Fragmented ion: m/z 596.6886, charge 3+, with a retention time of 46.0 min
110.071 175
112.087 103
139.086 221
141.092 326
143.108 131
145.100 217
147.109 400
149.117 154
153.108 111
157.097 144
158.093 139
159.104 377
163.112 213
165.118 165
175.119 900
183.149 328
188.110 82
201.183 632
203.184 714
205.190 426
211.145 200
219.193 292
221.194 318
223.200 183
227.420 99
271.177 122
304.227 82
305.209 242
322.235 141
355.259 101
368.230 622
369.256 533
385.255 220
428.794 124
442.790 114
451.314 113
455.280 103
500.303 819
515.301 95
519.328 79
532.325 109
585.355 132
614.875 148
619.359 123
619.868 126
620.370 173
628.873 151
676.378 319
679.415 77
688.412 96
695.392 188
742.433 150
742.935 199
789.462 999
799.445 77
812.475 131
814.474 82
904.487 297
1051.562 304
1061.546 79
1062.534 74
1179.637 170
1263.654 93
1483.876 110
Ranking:
1. [iTRAQ8plex]-K[iTRAQ8plex]FDLGSFPIR	99%
Calculated mass: 1787.0555 Da
Precursor mass error: -6.4 ppm
Explained intensity: 49%
Bond coverage: 8 of 9
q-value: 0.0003
Protein match: Aminopeptidase (ERAP2, A0A452F430)
Protein positions: 886-895
Organism: Capra hircus
Neutral mass: 1787.044 Da
Order not shown by the fragments: P8-I9
Annotation:
  112.087 immonium R-NH3
  158.093 y1-NH3
  175.119 y1
  183.149 internal PI-CO
  211.145 internal PI
  271.177 y2-NH3
  368.230 y3-NH3
  369.256 b1^2+
  385.255 y3
  442.790 b2^2+
  500.303 b3^2+
  515.301 y4-NH3
  532.325 y4
  585.355 b5^2+
  619.359 y5
  619.868 b6-H2O^2+
  620.370 b6-NH3^2+
  628.873 b6^2+
  676.378 y6
  742.433 b8-NH3^2+
  742.935 b8-NH3^2+ iso1
  789.462 y7
  904.487 y8
  1051.562 y9

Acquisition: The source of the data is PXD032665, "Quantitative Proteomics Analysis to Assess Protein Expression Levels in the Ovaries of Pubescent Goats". Origin (species): Capra hircus. Recorded for this sample: strain: Anhui white goat; material: ovary; itraq mix: prepubertal and pubertal ovaries. enzyme=trypsin. The instrument was Q Exactive HF.